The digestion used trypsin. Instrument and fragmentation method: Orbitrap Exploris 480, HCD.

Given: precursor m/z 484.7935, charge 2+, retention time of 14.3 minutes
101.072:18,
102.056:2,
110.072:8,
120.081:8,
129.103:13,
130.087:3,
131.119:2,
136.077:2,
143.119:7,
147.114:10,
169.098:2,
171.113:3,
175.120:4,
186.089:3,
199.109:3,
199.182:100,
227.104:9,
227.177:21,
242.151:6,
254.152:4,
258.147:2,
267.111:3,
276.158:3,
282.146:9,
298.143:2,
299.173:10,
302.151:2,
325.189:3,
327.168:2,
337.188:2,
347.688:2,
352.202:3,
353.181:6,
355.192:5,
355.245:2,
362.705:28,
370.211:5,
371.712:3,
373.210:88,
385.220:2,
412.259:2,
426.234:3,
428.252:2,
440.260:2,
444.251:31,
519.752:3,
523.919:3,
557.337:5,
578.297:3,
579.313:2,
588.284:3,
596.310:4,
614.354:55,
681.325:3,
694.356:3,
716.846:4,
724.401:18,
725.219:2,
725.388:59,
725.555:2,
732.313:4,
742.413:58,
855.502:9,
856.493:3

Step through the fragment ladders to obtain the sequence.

Neutral mass 967.572 Da (precursor m/z 484.7935, 2+).

y fragments, read from the C-terminus, starting with one water and one proton (19.018):
y1 147.114: +128.096 = K
y2 276.158: +129.044 = E
y3 373.210: +97.052 = P
y4 444.251: +71.041 = A
y5 557.337: +113.086 = L/I
y6 614.354: +57.017 = G
y7 742.413: +128.059 = Q
y8 855.502: +113.089 = L/I
Spacing between the final y ion and MH+: 113.08 = L/I

b series, read from the N-terminus, beginning at a proton (1.007):
b2 227.177: +226.170 = a gap consistent with L/I + L/I
b4 412.259: +185.082 = a gap that fits A + N, or G + Q (order open)

The peptide in the match is LIQGIAPEK, at 967.570 Da by calculation. The steps do not tell L from I, so the letters chosen there are not shown by the ladders.

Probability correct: 99%
Peak assignments: 147.114 = y1 | 276.158 = y2 | 373.210 = y3 | 444.251 = y4 | 557.337 = y5 | 614.354 = y6 | 742.413 = y7 | 371.712 = y7(2+) | 855.502 = y8 | 428.252 = y8(2+) | 227.177 = b2 | 412.259 = b4 | 129.103 = y1-H2O | 130.087 = y1-NH3 | 258.147 = y2-H2O | 426.234 = y4-H2O | 299.173 = y6-NH3(2+) | 724.401 = y7-H2O | 725.388 = y7-NH3 | 362.705 = y7-H2O(2+) | 199.182 = a2 | 143.119 = GI-CO internal | 169.098 = AP internal | 171.113 = GI internal | 186.089 = QG internal | 199.109 = PE-CO internal | 227.104 = PE internal | 242.151 = IQ internal | 298.143 = APE internal | 370.211 = QGIA internal | 101.072 = imm(Q) | 102.056 = imm(E)